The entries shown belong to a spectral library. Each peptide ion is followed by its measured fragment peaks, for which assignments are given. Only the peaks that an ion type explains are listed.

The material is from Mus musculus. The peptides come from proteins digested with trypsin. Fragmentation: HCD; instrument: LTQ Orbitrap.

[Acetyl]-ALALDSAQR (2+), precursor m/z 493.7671
[157.134, 17] internal-LA-CO
[158.092, 4] y1-NH3+
[175.119, 27] y1+
[185.129, 11] internal-LA
[199.145, 4] a2+
[200.102, 3] internal-AQ
[227.139, 100] b2+
[229.117, 2] internal-LD
[270.181, 4] a3+
[286.151, 10] y2-NH3+
[298.176, 34] b3+
[300.156, 3] internal-ALD
[303.177, 5] y2+
[357.186, 4] y3-NH3+
[374.216, 8] y3+
[443.236, 3] y4-H2O+
[444.223, 5] y4-NH3+
[461.247, 77] y4+
[558.263, 5] y5-H2O+
[559.245, 7] y5-NH3+
[576.274, 84] y5+
[671.345, 4] y6-H2O+
[672.332, 3] y6-NH3+
[689.359, 80] y6+
[760.396, 63] y7+
[873.477, 4] y8+
Estimated confidence: near certain, 99%